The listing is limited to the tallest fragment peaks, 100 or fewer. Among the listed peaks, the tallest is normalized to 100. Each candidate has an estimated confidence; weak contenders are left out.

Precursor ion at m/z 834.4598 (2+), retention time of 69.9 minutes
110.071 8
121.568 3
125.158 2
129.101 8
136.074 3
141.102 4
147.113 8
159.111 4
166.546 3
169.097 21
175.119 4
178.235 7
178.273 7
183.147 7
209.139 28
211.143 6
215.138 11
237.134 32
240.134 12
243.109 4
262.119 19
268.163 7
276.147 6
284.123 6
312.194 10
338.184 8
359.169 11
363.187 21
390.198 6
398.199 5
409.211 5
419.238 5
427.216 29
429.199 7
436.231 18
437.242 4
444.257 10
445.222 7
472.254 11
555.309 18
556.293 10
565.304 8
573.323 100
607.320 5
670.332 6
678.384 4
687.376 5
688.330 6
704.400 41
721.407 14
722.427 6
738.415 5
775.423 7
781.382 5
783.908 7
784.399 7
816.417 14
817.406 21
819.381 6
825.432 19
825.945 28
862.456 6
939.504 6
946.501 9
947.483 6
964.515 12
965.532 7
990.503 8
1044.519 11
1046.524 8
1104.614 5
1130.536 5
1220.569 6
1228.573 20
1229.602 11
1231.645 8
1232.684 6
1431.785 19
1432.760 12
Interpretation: HVTVQIQSAPPSYIK (confident)
Mods: none
Chemical formula: C76H122N20O22
Calculated mass: 1666.9043 Da
Precursor error: +0.5 ppm
Intensity explained: 33%
Precursor neutral mass: 1666.905 Da
Stretches of unproven order: H1-V2, P10-I14
Fragment annotation: y1 = 147.113, y6 = 704.400, y7 = 775.423, y8 = 862.456, y9 = 990.503, y11 = 1231.645, y13 = 1431.785, b2 = 237.134, b3 = 338.184, b4 = 437.242, b5 = 565.304, b6 = 678.384, b9 = 964.515, y1-H2O = 129.101, y6-NH3 = 687.376, y11-H2O²⁺ = 607.320, b4-H2O = 419.238, b9-H2O = 946.501, b9-NH3 = 947.483, a2 = 209.139, precursor-H2O²⁺ = 825.432, precursor-NH3²⁺ = 825.945, Imm-H = 110.071, Imm-Y = 136.074

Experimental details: The sample: organism: Saccharomyces cerevisiae. Digestion protease: trypsin. The experiment used HCD for fragmentation.